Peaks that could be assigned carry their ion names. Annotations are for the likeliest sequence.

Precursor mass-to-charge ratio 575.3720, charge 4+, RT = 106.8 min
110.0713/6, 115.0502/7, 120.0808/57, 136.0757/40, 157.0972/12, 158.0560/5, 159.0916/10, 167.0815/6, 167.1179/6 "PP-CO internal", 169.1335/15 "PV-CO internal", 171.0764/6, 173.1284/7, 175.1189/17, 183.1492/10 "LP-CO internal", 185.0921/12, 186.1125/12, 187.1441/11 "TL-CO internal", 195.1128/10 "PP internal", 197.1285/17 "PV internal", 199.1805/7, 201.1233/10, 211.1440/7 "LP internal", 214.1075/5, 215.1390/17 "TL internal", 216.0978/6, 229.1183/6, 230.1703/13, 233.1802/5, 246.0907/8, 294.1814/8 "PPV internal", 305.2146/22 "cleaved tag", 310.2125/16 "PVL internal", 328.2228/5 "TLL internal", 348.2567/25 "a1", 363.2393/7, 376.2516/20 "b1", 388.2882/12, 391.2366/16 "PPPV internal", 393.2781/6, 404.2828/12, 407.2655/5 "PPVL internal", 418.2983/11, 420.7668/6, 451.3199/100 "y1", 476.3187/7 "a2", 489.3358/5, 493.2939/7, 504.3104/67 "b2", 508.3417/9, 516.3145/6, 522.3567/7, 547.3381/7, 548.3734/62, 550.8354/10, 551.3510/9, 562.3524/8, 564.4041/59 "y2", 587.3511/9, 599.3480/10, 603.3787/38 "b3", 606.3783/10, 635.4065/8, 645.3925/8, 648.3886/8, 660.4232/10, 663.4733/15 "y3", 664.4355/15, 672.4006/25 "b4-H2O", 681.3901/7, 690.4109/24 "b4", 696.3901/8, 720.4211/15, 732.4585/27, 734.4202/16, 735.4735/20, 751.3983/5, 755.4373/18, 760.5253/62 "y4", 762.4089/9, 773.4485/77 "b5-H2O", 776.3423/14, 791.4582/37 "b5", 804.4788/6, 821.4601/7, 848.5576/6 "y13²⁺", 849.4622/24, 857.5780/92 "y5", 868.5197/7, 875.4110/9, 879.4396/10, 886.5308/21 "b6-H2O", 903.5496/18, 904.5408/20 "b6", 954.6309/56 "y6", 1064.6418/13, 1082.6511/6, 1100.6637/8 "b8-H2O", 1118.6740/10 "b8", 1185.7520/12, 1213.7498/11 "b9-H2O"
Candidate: (tmtpro)-AQVSTLLTLLPPPVLK(tmtpro), confident, 99%
Mods: a TMTpro tag on the N-terminus and a TMTpro tag on K16 | Monoisotopic mass: 2297.4583 Da | Mass error: +0.2 ppm | Matched intensity: 55% | Cleavages seen: 13 of 15 | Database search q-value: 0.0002 | Order taken from the database: L7-T8

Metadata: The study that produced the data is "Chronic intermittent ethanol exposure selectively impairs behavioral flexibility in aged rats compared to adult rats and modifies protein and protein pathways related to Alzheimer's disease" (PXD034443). Sampled organism(s): Rattus norvegicus. The sample: material: hippocampus; time: young adult (8 weeks old at start); tmt mix: ethanol gavage and water gavage rats; fraction: 6. Proteins were cut into peptides with trypsin. Measured on Q Exactive HF.